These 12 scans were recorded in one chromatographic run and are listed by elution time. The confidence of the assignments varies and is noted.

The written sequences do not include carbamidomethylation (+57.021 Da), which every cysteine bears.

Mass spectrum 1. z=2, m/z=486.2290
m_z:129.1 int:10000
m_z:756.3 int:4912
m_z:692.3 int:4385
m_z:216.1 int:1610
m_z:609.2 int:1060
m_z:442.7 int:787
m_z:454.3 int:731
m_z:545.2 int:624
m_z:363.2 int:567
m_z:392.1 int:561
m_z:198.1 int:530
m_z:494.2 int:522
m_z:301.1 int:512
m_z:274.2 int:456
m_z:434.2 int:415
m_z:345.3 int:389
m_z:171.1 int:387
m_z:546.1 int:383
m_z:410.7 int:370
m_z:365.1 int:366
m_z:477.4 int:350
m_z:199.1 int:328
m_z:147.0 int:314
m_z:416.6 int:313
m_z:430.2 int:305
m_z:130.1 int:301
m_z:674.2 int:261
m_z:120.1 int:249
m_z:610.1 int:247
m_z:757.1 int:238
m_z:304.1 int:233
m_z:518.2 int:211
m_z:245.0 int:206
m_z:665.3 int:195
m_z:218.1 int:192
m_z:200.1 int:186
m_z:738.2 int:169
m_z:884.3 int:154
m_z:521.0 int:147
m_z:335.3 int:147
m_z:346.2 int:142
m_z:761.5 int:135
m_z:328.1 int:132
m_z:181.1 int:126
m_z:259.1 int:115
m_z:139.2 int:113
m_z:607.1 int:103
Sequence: SKFDEM(ox)AK
P(correct): 95%
Mods: oxidation on M6; Formula: C41H66N10O15S; Share of listed intensity explained: 64%
Fragment annotation: y1-H2O (129.1); y6 (756.3); b2 (216.1); y5 (609.2); y7++ (442.7); b3 (363.2); b2-H2O (198.1); y4 (494.2); b3-H2O (345.3); y3 (365.1); precursor-H2O++ (477.4); y1 (147.0); imm(F) (120.1); y5 isotope (610.1); y6 isotope (757.1); y2 (218.1); y6-H2O (738.2)

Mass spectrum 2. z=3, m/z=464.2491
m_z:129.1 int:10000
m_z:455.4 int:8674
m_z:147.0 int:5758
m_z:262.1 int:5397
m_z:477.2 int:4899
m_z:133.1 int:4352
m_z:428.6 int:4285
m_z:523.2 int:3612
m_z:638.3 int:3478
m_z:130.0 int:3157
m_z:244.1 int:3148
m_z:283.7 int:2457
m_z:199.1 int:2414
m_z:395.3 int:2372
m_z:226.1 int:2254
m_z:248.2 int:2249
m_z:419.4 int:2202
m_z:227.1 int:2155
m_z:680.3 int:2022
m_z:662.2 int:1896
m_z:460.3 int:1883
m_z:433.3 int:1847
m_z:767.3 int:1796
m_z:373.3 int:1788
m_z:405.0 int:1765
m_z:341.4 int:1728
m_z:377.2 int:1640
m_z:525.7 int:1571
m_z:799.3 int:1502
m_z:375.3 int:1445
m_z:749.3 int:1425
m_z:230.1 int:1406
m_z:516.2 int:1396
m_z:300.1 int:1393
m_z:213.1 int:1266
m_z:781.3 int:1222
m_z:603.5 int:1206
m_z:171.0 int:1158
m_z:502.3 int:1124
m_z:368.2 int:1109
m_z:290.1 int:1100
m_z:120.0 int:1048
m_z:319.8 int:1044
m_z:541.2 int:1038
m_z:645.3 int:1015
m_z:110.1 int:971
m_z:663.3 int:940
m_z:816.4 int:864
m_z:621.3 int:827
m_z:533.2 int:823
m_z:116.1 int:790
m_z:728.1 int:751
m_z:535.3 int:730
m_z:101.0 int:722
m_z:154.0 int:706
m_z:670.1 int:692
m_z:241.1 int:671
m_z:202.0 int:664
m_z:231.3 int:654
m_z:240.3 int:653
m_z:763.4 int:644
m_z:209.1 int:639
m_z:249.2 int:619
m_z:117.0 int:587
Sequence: LLGM(ox)GDIEGLIDK isolated at M+1
P(correct): 80%
Other contenders: something else, probability 20%
Fragment annotation: y1-H2O (129.1); y1 (147.0); y2 (262.1); a2 (199.1); y3 (375.3); b2-H2O (209.1)

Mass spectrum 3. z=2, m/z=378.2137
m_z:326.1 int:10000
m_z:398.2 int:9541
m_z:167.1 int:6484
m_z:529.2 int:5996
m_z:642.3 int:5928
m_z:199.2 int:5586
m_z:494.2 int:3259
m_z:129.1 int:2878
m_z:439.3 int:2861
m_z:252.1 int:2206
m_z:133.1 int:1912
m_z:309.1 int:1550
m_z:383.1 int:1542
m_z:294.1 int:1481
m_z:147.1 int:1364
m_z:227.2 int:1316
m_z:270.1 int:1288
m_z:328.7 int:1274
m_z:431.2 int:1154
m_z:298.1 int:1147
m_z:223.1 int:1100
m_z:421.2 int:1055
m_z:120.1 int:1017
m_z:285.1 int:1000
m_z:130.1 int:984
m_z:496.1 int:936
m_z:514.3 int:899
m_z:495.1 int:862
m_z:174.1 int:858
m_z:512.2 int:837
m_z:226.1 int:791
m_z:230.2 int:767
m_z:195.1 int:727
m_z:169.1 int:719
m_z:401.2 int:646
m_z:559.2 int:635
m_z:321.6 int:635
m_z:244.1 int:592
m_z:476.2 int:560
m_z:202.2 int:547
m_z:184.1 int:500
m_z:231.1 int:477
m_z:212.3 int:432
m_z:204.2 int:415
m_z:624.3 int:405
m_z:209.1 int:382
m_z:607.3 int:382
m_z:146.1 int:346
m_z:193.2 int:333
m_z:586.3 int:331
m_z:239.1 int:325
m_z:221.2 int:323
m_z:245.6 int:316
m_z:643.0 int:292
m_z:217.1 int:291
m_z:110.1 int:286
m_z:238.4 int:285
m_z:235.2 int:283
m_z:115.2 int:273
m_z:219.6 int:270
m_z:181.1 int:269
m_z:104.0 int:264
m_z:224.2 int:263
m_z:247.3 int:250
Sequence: unassigned

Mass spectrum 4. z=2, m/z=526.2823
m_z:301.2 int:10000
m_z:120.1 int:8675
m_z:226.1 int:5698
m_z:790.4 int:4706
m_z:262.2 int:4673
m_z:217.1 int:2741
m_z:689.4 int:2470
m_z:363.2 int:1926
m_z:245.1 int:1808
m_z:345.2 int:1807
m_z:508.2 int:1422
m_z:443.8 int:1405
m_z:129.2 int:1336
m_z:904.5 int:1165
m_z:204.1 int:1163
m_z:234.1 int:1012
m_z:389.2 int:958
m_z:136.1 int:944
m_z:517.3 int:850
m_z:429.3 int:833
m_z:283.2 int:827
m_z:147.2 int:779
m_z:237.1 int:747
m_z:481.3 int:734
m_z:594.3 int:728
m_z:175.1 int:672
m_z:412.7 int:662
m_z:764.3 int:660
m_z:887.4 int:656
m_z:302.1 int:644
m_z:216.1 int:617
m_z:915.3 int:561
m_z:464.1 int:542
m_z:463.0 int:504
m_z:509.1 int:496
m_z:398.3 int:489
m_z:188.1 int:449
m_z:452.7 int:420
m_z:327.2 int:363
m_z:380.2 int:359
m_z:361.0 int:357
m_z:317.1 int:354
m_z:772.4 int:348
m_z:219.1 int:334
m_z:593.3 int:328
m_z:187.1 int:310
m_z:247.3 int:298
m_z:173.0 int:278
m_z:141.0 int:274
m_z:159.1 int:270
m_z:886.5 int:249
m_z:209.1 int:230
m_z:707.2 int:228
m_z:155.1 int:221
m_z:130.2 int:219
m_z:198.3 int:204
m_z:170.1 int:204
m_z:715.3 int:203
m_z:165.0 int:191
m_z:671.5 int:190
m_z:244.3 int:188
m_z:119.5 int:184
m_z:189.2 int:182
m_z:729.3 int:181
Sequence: no reliable match

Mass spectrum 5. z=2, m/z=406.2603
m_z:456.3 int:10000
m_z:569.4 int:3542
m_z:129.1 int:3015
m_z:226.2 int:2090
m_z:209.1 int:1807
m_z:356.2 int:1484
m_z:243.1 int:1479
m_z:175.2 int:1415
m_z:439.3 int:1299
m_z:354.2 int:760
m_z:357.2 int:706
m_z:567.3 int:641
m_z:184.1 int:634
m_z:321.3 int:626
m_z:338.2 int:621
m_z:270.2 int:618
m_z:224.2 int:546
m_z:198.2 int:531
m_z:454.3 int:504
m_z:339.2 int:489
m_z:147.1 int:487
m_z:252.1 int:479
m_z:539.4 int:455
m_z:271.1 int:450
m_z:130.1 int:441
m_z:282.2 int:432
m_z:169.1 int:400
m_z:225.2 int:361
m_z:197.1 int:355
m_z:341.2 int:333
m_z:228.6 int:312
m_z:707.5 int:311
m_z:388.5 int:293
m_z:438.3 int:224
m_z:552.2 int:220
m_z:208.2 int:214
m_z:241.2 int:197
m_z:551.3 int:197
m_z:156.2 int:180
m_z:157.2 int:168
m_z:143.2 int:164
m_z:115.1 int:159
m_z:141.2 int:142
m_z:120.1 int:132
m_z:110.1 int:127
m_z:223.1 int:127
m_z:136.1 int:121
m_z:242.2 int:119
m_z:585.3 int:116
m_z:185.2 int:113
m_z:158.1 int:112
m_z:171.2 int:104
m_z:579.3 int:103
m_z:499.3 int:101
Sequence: NKIPALR
P(correct): 70%
Other contenders: something else, probability 30%
Fragment annotation: y4 (456.3); y5 (569.4); b2-NH3 (226.2); b3 (356.2); b2 (243.1); y1 (175.2); y4-NH3 (439.3); b3-H2O (338.2); y2-H2O (270.2); y3-H2O (341.2)

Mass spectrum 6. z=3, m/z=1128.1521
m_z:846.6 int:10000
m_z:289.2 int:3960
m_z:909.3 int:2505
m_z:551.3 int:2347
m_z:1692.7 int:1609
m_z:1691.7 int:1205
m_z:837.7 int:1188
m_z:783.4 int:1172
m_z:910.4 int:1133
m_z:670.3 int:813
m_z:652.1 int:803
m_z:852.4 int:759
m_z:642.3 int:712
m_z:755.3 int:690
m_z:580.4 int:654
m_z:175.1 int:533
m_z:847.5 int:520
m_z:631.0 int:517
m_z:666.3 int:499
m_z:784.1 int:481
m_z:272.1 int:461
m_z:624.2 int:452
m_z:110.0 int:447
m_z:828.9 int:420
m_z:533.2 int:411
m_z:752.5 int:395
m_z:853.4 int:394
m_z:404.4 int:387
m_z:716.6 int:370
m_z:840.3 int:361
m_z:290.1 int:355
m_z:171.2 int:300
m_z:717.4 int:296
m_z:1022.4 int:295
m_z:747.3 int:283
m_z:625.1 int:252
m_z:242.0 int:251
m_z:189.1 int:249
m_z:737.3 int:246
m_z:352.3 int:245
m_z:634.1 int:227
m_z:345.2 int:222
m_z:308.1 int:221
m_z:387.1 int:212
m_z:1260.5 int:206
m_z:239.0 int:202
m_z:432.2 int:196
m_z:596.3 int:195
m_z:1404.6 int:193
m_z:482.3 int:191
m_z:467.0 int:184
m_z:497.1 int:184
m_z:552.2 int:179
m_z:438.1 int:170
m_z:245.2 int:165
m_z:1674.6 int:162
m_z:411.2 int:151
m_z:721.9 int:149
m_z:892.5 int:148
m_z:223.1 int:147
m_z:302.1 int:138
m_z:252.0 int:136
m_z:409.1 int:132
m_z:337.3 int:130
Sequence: no confident match

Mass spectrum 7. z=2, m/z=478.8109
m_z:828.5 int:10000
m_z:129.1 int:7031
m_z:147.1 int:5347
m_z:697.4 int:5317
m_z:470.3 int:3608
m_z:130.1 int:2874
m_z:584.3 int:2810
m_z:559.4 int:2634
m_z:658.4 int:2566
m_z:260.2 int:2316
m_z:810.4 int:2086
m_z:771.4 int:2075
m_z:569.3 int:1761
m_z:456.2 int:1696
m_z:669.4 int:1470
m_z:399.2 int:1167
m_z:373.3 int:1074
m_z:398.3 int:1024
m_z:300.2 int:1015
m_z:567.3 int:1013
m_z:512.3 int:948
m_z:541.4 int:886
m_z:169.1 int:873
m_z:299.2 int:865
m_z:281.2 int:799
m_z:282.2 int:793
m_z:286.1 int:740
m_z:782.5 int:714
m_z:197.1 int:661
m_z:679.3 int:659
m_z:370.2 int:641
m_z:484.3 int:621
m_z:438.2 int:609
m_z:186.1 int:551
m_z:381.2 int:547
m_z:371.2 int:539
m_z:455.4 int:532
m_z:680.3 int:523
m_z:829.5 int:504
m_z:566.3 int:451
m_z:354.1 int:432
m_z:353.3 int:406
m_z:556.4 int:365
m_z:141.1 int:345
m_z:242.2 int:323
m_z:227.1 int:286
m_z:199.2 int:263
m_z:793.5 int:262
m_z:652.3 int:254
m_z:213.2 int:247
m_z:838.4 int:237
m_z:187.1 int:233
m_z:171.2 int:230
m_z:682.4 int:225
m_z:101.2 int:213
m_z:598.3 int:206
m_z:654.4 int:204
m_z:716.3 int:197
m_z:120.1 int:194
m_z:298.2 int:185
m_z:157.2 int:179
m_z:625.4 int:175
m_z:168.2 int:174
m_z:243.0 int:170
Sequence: QLDVKLLK
P(correct): 80%
Other contenders: something else, probability 20%
Fragment annotation: y7 (828.5); y1-H2O (129.1); y1 (147.1); b6 (697.4); b5 (584.3); y2 (260.2); b7 (810.4); b4 (456.2); a6 (669.4); y3 (373.3); b5-NH3 (567.3); a7 (782.5); y4-NH3 (484.3); b4-H2O (438.2); y7 isotope (829.5); b5-H2O (566.3); b7-NH3 (793.5); a1 (101.2)

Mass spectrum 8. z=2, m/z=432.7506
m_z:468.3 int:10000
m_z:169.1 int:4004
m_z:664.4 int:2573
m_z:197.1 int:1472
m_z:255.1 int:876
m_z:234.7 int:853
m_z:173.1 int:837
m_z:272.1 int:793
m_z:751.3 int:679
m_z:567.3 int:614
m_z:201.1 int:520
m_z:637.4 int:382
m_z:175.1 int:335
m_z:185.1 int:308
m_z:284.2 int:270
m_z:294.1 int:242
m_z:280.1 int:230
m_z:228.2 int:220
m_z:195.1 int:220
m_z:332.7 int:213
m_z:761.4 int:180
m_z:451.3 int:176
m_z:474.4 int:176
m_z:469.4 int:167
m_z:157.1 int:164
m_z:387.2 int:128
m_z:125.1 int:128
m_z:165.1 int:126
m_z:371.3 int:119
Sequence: AEPVPPVR
P(correct): 95%
Mods: none; Formula: C39H65N11O11; Share of listed intensity explained: 62%
Fragment annotation: y4 (468.3); y6 (664.4); y4++ (234.7); a2 (173.1); y5 (567.3); b2 (201.1); y1 (175.1); y5++ (284.2); b3-H2O (280.1); y6++ (332.7); y4 isotope (469.4); y1-H2O (157.1)

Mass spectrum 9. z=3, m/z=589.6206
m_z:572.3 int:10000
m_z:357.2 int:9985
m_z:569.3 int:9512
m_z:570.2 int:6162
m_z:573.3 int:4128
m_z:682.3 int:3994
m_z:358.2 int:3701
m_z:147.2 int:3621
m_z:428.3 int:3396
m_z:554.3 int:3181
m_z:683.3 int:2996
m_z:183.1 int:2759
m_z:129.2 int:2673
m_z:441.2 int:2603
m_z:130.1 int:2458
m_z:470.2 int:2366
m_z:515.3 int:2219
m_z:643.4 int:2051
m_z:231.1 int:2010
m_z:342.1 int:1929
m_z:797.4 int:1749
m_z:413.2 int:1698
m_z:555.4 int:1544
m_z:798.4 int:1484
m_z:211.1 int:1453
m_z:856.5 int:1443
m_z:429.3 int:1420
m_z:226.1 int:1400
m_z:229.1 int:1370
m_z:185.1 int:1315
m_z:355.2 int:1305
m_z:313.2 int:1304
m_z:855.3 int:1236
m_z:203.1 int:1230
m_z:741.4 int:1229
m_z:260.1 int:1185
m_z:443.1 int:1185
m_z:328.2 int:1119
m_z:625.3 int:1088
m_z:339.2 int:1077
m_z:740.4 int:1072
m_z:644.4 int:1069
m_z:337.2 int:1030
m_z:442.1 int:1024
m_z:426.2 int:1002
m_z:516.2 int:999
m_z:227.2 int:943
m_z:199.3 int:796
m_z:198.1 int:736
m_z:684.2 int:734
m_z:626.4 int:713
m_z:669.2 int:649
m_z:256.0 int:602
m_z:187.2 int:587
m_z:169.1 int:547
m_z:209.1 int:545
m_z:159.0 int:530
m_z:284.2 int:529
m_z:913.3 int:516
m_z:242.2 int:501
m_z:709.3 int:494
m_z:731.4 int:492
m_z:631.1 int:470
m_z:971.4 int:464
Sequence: no confident match

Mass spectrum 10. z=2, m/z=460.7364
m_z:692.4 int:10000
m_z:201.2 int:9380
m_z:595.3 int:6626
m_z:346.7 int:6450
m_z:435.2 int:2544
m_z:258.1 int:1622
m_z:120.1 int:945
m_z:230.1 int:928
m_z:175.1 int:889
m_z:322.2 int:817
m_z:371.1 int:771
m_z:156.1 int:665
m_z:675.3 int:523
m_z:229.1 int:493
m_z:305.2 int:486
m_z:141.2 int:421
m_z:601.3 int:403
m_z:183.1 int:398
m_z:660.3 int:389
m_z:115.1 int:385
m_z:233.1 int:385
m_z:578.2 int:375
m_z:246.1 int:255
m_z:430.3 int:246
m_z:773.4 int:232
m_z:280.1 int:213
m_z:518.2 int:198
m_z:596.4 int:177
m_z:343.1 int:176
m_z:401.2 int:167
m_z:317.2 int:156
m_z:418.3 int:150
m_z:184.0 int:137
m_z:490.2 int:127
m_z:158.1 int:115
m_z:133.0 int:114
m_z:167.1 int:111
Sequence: DIPCIFR
P(correct): 90%
Mods: only the fixed ones; Formula: C41H65N11O11S; Share of listed intensity explained: 82%
Fragment annotation: y5 (692.4); a2 (201.2); y4 (595.3); y5++ (346.7); y3 (435.2); imm(F) (120.1); y1 (175.1); y2 (322.2); y5-NH3 (675.3); b2 (229.1); y2-NH3 (305.2); y4-NH3 (578.2); y4 isotope (596.4)

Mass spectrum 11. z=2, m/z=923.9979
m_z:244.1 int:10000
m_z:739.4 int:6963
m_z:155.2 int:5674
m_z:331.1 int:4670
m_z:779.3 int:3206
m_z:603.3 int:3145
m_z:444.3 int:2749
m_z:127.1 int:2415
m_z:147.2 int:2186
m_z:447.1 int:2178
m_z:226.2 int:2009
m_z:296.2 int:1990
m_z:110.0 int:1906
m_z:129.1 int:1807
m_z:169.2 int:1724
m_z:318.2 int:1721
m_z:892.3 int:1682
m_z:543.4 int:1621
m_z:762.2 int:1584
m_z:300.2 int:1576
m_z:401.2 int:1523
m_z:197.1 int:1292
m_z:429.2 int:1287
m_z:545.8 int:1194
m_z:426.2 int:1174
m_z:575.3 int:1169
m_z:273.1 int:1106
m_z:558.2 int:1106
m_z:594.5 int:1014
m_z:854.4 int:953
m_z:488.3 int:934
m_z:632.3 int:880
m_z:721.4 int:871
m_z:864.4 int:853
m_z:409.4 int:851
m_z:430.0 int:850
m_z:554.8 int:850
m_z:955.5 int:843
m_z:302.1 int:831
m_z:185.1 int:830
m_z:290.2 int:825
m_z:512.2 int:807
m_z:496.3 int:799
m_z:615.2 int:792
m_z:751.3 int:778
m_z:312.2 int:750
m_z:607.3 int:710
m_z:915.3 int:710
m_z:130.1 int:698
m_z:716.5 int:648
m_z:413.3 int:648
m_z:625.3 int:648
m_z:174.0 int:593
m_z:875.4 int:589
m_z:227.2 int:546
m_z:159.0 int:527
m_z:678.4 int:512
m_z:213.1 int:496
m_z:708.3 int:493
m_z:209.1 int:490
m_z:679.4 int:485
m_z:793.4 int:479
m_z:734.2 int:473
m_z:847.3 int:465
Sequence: ENSQVLIQRMGMTVIK
P(correct): 15%
Other contenders: DQAREEPQLFSTVVVK isolated at M+1, probability 15%; something else, probability 70%
The fragments do not clearly separate these candidates.
Fragment annotation under the best match: b2 (244.1); b3 (331.1); y7 (779.3); y1 (147.2); b2-H2O (226.2); y1-H2O (129.1); b5 (558.2)

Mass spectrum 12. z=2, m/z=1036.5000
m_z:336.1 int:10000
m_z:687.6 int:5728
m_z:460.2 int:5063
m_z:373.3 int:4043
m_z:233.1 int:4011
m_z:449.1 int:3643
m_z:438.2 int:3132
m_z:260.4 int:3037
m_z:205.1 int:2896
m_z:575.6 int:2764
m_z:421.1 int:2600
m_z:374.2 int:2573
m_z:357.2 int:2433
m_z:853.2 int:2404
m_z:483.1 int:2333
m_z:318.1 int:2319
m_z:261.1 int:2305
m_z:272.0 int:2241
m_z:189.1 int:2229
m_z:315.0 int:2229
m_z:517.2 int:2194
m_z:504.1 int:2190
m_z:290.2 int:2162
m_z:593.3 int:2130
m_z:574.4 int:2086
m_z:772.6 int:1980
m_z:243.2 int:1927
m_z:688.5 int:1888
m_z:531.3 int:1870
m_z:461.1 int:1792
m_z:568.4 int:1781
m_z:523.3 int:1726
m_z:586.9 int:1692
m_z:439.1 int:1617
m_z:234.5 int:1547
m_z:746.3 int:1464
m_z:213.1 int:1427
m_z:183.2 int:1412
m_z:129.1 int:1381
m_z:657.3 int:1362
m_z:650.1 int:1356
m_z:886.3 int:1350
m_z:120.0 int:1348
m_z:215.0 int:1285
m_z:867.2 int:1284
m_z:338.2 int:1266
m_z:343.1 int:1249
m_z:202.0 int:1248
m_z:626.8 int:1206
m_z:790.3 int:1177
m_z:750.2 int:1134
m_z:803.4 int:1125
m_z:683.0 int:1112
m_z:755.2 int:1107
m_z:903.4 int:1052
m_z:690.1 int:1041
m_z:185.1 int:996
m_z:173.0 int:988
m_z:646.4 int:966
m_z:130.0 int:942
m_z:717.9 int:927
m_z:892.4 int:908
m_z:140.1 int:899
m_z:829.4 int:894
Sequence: MGM(ox)IFLSDEETDLNSLIK
P(correct): 55%
Other contenders: M(ox)GMIFLSDEETDLNSLIK, probability 45%
Too few site-determining ions to place the modification firmly.
Fragment annotation under the best match: b3 (336.1); y6 (687.6); y4 (460.2); y3 (373.3); b4 (449.1); y2 (260.4); a4 (421.1); b3-H2O (318.1); b2 (189.1); y5 (574.4); y2-NH3 (243.2); y6 isotope (688.5); y4 isotope (461.1); y1-H2O (129.1); imm(F) (120.0); y8 (903.4)

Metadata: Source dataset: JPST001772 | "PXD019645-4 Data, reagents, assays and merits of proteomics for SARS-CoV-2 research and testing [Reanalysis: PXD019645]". Digestion protease: trypsin. MS/MS acquired on Orbitrap Fusion Lumos. Fragment tolerance: 0.5 m/z.